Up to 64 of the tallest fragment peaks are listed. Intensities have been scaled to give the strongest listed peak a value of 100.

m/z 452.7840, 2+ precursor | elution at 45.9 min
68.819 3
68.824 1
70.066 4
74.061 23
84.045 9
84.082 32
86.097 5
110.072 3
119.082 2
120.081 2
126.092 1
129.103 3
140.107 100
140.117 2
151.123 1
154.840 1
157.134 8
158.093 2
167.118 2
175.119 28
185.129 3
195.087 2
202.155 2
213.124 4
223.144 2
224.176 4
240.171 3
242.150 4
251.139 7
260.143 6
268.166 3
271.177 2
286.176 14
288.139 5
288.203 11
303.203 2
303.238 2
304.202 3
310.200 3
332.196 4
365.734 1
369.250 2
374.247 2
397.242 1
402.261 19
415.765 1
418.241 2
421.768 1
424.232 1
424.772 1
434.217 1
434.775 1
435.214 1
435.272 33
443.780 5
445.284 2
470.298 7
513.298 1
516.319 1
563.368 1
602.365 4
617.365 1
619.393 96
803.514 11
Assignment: TAIK[Propionyl]LFR 0.65; else TAIK[Propionyl]FLR 0.20
Fragment matches (best match): 175.119 is y1+ | 435.272 is y3+ | 619.393 is y4+ | 310.200 is y4++ | 803.514 is y6+ | 402.261 is y6++ | 286.176 is b3+ | 470.298 is b4+ | 158.093 is y1-NH3+ | 418.241 is y3-NH3+ | 602.365 is y4-NH3+ | 268.166 is b3-H2O+ | 74.061 is a1+ | 443.780 is prec-H2O++ | 157.134 is internal-AI-CO | 185.129 is internal-AI | 369.250 is internal-AIK[Propionyl] | 445.284 is internal-K[Propionyl]LF | 86.097 is imm. L/I | 120.081 is imm. F

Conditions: Taxonomy: Homo sapiens. Experimental condition: strain: U2OS; material: cells (histone gel bands from total extract). Peptides were generated by digestion with trypsin. Acquired on Q Exactive HF with HCD.